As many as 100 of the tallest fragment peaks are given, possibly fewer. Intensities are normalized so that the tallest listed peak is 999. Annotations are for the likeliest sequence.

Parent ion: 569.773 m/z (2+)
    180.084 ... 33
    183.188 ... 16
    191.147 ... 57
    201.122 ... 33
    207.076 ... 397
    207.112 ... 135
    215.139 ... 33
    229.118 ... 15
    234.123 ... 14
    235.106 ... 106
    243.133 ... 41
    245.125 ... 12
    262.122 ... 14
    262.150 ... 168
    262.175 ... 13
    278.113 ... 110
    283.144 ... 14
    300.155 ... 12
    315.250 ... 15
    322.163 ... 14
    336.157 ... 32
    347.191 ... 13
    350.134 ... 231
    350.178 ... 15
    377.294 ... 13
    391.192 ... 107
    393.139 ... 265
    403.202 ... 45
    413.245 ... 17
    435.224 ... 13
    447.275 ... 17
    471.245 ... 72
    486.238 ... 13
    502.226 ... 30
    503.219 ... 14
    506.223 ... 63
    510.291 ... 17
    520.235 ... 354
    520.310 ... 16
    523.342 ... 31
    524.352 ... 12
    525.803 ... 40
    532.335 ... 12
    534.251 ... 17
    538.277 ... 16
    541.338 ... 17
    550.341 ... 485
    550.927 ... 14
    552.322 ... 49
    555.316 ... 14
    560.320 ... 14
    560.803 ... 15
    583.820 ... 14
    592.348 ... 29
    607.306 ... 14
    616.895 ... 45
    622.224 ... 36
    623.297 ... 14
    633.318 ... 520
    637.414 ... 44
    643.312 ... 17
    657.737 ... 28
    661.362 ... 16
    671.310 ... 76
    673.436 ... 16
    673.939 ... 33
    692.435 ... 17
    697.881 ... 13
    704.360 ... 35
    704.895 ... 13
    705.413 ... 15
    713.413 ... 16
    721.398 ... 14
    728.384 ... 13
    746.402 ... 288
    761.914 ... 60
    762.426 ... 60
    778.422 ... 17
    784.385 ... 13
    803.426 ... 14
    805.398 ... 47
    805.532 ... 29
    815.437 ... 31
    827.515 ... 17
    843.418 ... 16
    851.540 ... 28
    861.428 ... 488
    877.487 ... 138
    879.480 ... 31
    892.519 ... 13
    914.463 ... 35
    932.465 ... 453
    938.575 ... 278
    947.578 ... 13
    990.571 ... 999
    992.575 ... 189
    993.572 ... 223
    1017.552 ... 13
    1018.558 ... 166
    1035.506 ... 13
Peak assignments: 262.150 [y2 +SR]; 391.192 [y3 +E]; 520.235 [y4 +E]; 633.318 [y5 +L]; 746.402 [y6 +L]; 861.428 [y7 +D]; 932.465 [y8 +A]; 207.076 [b1 +(carb)-Y]; 278.113 [b2 +A]; 393.139 [b3 +D]; 506.223 [b4 +L]; 245.125 [y2-NH3]; 502.226 [y4-H2O]; 728.384 [y6-H2O]; 843.418 [y7-H2O]; 914.463 [y8-H2O]; 201.122 [int(DL-CO)]; 215.139 [int(LE-CO)]; 229.118 [int(DL)]; 243.133 [int(LE)]; 300.155 [int(ADL)]; 471.245 [int(DLLE)]
Top candidate: (carb)-YADLLEESR
Assignment confidence: very high
Also possible: none in contention
Monoisotopic mass: 1137.5302 Da
Share of listed intensity explained: 44%
Residues the ladder does not order: S8-R9

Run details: The origin of the sample is Homo sapiens. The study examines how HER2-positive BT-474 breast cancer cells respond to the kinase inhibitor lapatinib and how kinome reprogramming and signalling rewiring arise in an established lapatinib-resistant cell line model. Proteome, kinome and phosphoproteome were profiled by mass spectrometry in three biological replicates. Experimental condition: strain: BT-474; material: cultured breast cancer cells; extract: full proteome, hydrophilic strong anion exchange fractionation; fraction: 20. Digestion was done with trypsin. The spectra were recorded with HCD fragmentation.